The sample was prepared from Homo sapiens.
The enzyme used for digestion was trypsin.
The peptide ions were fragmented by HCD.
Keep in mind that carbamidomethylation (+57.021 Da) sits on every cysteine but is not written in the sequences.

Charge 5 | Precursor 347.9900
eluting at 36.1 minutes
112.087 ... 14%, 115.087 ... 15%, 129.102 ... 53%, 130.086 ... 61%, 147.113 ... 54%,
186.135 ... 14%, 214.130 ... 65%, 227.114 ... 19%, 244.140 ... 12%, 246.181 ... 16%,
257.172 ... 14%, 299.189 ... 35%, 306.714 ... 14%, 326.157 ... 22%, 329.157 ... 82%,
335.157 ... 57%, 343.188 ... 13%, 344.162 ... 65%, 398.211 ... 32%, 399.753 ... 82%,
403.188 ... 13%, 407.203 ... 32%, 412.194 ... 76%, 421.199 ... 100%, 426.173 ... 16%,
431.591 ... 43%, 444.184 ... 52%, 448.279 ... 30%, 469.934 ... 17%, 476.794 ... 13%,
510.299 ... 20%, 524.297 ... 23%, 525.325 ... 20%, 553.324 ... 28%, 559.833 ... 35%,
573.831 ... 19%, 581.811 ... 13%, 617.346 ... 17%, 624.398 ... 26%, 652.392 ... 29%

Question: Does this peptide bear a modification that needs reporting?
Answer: None.

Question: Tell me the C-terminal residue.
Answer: Residue: lysine (K).

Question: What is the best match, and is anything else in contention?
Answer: RGDDSRPGPWRPLVK
P(correct): 0.90

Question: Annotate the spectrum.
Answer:
112.087: R-NH3 immonium
129.102: y1-H2O
130.086: y1-NH3
147.113: y1
186.135: a2
214.130: b2
244.140: internal SR
246.181: y2
299.189: y7^3
306.714: y5^2
329.157: b3
335.157: b6-H2O^2
343.188: internal WR
344.162: b6^2
399.753: y6^2
412.194: b8-H2O^2
421.199: b8^2
426.173: b4-H2O
431.591: y11^3
444.184: b4
448.279: y7^2
469.934: y12^3
476.794: y8^2
553.324: internal WRPL